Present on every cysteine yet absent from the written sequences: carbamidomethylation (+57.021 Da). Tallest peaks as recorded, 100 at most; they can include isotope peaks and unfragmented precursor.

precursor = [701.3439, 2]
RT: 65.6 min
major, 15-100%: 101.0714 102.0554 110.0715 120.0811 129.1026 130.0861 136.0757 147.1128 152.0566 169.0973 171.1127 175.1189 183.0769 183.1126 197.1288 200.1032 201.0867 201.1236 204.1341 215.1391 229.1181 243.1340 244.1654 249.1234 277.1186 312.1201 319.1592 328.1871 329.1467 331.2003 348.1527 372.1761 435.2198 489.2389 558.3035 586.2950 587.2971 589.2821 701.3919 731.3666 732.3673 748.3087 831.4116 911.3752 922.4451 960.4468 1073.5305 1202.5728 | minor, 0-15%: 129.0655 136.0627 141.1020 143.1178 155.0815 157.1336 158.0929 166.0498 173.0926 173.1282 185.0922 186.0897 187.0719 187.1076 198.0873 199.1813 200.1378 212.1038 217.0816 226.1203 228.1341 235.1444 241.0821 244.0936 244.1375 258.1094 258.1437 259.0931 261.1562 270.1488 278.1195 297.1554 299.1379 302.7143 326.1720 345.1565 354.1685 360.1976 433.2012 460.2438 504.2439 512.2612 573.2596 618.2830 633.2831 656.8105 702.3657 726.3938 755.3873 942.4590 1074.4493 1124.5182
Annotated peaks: 147.11 y1 +K, 244.17 y2 +P, 331.20 y3 +S, 460.24 y4 +E, 589.28 y5 +E, 831.41 y7 +EI, 960.45 y8 +E, 1073.53 y9 +I, 1202.57 y10 +E, 200.10 b2 +AQ, 329.15 b3 +E, 942.46 b8, 129.10 y1-H2O, 130.09 y1-NH3, 656.81 y11-H2O++, 183.08 b2-NH3, 312.12 b3-NH3, 354.17 int(EIE-H2O), 372.18 int(EIE), 101.07 immonium Q, 102.06 immonium E
Best match: AQEIEEIEESPK 99%
Modifications: none; Chemical formula: C59H96N14O25; Monoisotopic mass: 1400.6671 Da; Error: +4.4 ppm; Intensity explained: 29%; Bonds covered: 9 of 11; Protein match: Homeobox domain-containing protein (ceh-100, Q7K714); Protein's organism: Caenorhabditis elegans; Stretches of unproven order: A1-Q2, E6-I7
Probably mixed in: RNESVPAQSGDQVLEEANR/3 at m/z 700.34, with 175.12 y1, 360.20 y3, 489.24 y4, 586.30 b5, 618.28 y5, 731.37 y6

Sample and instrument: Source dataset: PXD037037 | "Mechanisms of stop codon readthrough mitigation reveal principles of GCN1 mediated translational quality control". Organisms in this study: Caenorhabditis elegans and Homo sapiens. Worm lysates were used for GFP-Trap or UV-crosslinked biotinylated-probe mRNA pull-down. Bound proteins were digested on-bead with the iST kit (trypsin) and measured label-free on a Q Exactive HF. Protein cleavage by trypsin. Instrument = Q Exactive HF; fragmentation = HCD.